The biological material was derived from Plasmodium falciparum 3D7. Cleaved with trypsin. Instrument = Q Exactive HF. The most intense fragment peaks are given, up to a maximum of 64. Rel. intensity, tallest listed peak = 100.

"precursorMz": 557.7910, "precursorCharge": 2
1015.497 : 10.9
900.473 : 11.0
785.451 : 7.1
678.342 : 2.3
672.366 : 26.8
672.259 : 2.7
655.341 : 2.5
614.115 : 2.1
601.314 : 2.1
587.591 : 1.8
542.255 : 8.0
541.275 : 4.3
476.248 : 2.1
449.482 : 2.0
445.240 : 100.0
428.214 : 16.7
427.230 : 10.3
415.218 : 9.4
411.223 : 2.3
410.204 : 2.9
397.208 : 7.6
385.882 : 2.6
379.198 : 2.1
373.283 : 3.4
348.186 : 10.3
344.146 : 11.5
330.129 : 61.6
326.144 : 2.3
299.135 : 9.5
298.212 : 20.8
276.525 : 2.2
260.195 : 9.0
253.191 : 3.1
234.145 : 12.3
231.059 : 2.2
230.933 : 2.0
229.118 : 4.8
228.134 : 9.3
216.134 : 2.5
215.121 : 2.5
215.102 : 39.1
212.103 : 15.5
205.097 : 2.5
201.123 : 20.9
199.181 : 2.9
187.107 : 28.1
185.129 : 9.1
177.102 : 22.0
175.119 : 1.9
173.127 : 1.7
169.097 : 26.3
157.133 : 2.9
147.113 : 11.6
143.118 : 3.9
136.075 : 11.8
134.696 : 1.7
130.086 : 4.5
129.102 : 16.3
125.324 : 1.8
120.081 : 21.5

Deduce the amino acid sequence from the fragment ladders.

With a charge of 2+, the precursor at m/z 557.7910 amounts to 1113.567 Da as a neutral molecule.

y-ion series, C-terminus onward, starting at 19.018 (water plus a proton):
y1 147.113: +128.095 = K
y2 234.145: +87.032 = S
y3 348.186: +114.041 = N
y4 445.240: +97.054 = P
y6 672.366: +227.126 = perhaps A + R, or L/I + N, or Q + V (order unknown)
y7 785.451: +113.085 = L/I
y8 900.473: +115.022 = D
y9 1015.497: +115.024 = D
From the last y ion to the intact peptide (MH+): 99.08 = V

In the b series, reading runs from the N-terminus and begins at a proton (1.007):
b2 215.102: +214.095 = perhaps D + V (order unknown)
b3 330.129: +115.027 = D

Reading, N- to C-terminus: VDDL{227.126}PNSK (unresolved stretches are given as masses). Mass does not tell L from I, so L stands for either.

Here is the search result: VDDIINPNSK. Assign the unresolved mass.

227.126 = IN (calculated 227.127)
Calculated mass 1113.567 Da; observed 1113.567 Da.

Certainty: very high
Peak assignments: {"147.113": "y_1", "234.145": "y_2", "348.186": "y_3", "445.240": "y_4", "672.366": "y_6", "785.451": "y_7", "900.473": "y_8", "1015.497": "y_9", "215.102": "b_2", "330.129": "b_3", "129.102": "y_1-H2O", "130.086": "y_1-NH3", "216.134": "y_2-H2O", "427.230": "y_4-H2O", "428.214": "y_4-NH3", "541.275": "y_5-H2O", "542.255": "y_5-NH3", "655.341": "y_6-NH3", "187.107": "a_2", "201.123": "DI-CO internal", "212.103": "NP internal", "228.134": "IN internal", "229.118": "DI internal", "231.059": "DD internal", "299.135": "PNS internal", "326.144": "NPN internal", "344.146": "DDI internal"}